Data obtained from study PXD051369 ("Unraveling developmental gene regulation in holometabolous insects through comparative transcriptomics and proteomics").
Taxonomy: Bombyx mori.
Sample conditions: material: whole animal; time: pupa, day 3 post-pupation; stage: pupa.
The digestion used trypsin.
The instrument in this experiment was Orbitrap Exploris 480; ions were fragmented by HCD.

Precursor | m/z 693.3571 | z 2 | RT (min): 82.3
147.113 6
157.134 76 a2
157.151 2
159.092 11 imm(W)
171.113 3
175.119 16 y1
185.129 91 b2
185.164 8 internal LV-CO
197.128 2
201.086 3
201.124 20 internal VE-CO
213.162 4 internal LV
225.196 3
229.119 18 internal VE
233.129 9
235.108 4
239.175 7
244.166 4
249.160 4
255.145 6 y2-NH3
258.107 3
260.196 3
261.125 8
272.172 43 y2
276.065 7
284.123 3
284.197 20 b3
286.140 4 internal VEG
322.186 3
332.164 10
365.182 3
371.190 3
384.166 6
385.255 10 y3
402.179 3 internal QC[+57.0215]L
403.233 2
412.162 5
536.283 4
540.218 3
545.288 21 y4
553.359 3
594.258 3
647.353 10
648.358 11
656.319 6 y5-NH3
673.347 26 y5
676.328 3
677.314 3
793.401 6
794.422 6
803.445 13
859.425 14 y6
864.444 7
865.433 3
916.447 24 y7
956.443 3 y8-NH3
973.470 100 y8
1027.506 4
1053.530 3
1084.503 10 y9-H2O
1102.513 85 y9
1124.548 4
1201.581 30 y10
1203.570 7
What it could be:
1) ALVEGGWQC[+57.0215]LPR - 0.99
Elemental formula: C61H96N18O17S
Calculated mass: 1384.6922 Da
Mass error: +5.4 ppm
Intensity explained: 77%
Protein: Electron transfer flavoprotein-ubiquinone oxidoreductase (101743256, A0A8R1WJ30)
Protein's organism: Bombyx mori
Observed mass: 1384.700 Da
Residues the ladder does not order: A1-L2